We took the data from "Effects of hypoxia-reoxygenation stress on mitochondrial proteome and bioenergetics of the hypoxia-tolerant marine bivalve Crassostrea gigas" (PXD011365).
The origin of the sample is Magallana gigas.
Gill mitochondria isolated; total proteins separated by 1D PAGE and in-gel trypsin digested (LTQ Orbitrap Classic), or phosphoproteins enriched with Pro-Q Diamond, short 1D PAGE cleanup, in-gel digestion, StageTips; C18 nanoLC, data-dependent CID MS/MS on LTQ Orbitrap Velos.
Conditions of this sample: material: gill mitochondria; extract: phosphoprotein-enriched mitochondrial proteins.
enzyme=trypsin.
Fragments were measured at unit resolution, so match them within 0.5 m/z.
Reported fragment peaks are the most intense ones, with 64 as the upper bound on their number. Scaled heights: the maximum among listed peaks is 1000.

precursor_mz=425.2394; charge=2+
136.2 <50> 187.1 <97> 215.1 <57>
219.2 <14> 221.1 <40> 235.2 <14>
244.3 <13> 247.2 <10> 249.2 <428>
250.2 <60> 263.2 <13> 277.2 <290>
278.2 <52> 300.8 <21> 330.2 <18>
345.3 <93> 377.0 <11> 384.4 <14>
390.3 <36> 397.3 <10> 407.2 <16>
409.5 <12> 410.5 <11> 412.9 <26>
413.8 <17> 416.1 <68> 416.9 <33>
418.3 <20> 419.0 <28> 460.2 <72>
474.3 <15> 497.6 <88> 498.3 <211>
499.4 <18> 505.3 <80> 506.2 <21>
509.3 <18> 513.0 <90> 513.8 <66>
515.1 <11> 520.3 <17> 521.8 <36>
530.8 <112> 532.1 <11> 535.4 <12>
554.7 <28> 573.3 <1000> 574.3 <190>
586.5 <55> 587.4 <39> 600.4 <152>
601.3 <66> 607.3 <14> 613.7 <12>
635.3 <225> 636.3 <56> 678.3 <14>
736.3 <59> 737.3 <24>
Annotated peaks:
| m/z | ion |
|---|---|
| 345.3 | y3 +PTK |
| 460.2 | y4 +D |
| 573.3 | y5 +L |
| 736.3 | y6 +Y |
| 277.2 | b2 +LY |
| 390.3 | b3 +L |
| 505.3 | b4 +D |
| 249.2 | a2 |
| 136.2 | imm. Y |
| 506.2 | b4 isotope |
| 574.3 | y5 isotope |
| 737.3 | y6 isotope |
Peptide: LYLDPTK [95%]
Formula: C40H64N8O12 | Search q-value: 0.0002